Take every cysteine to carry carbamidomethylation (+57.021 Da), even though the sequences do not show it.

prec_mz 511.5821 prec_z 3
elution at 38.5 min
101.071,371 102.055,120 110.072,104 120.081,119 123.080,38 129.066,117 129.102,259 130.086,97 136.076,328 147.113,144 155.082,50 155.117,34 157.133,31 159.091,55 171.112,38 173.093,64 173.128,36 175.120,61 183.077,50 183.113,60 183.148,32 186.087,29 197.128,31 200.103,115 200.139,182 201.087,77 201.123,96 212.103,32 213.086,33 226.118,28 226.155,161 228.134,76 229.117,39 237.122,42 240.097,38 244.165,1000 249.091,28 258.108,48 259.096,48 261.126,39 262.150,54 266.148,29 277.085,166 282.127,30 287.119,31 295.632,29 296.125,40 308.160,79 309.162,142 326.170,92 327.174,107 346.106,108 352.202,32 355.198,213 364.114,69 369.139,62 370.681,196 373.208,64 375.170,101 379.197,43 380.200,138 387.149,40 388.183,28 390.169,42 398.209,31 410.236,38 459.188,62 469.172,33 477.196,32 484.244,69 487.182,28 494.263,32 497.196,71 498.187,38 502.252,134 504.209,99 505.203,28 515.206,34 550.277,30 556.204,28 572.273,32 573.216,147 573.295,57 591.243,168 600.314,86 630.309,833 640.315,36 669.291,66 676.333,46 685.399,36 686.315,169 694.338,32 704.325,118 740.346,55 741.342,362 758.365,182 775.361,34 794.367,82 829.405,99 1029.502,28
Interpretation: NLM(ox)ESLAQGAEEPK [99%]
Mods: oxidation on M3
Calculated mass: 1531.7188 Da
Matched intensity: 65%
Protein match: Mitogen-activated protein kinase kinase kinase 5 (MAP3K5, Q99683)
Order not fixed by the main ion series: N1-L2, G9-A10
Peak annotations: 147.113 is y1; 244.165 is y2; 373.208 is y3; 502.252 is y4; 630.309 is y6; 758.365 is y7; 829.405 is y8; 228.134 is b2; 375.170 is b3; 504.209 is b4; 591.243 is b5; 704.325 is b6; 775.361 is b7; 129.102 is y1-H2O; 130.086 is y1-NH3; 226.155 is y2-H2O; 355.198 is y3-H2O; 484.244 is y4-H2O; 741.342 is y7-NH3; 370.681 is y7-H2O(2+); 487.182 is b4-NH3; 686.315 is b6-H2O; 200.139 is a2; 676.333 is a6; 129.066 is internal GA; 173.093 is internal AE-CO; 173.128 is internal SL-CO; 183.077 is internal AE-H2O; 183.113 is internal SL-H2O; 186.087 is internal QG; 200.103 is internal AQ; 201.087 is internal AE; 201.123 is internal SL; 240.097 is internal GAE-H2O; 249.091 is internal M(ox)E-CO; 258.108 is internal GAE; 261.126 is internal LM(ox); 277.085 is internal M(ox)E; 387.149 is internal GAEE; 390.169 is internal LM(ox)E; 101.071 is imm Q; 102.055 is imm E

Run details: Biological source: Homo sapiens. The study examines how the apoptosis signal-regulating kinase (ASK1, ASK2, ASK3) signalosome assembles and what its stoichiometry is in human cells under stress from the lipid electrophile 4-hydroxynonenal (HNE). Tagged and endogenous ASK proteins were immunoprecipitated from cells treated with HNE or ethanol vehicle, with control pull-downs and ASK1 siRNA knockdown, then analysed by targeted mass spectrometry with calibration curves. Complexes were also separated by size exclusion chromatography. Affinity or immunoprecipitation of ASK complexes from cell lysates, tryptic digestion, stable isotope-labelled peptide standards; size exclusion fractionation; LC-MS/MS on Q Exactive Plus with discovery and parallel reaction monitoring acquisition. The peptides result from digestion with trypsin. Fragmentation | HCD.